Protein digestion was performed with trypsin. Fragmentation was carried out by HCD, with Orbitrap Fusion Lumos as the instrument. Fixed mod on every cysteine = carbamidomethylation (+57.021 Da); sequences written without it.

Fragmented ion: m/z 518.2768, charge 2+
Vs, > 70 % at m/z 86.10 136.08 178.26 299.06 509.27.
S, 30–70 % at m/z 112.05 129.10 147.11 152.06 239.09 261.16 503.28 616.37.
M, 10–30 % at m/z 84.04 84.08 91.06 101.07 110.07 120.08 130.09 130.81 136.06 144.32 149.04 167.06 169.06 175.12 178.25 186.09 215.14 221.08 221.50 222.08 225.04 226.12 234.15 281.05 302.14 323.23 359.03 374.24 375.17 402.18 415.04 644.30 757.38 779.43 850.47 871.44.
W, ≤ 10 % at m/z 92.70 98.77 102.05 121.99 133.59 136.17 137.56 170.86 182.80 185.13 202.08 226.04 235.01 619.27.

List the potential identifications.
1) QGAYLEINK | 0.99

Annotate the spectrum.
136.08 = imm(Y), 509.27 = precursor-H2O^2, 86.10 = imm(L/I), 129.10 = y1-H2O, 503.28 = y4, 261.16 = y2, 616.37 = y5, 147.11 = y1, 374.24 = y3, 101.07 = a1, 644.30 = b6-H2O, 84.08 = imm(K-NH3), 130.09 = y1-NH3, 779.43 = y6, 84.04 = imm(E-H2O), 402.18 = b4-H2O, 169.06 = b2-NH3, 757.38 = b7-H2O, 850.47 = y7, 871.44 = b8-H2O, 186.09 = b2, 102.05 = imm(E)

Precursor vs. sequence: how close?
Error -0.6 ppm vs. calculated m/z 518.2771.

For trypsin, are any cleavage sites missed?
No site was missed.

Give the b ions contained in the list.
b2.

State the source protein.
Unconventional myosin-Ib (MYO1B, O43795), residues 964 to 972.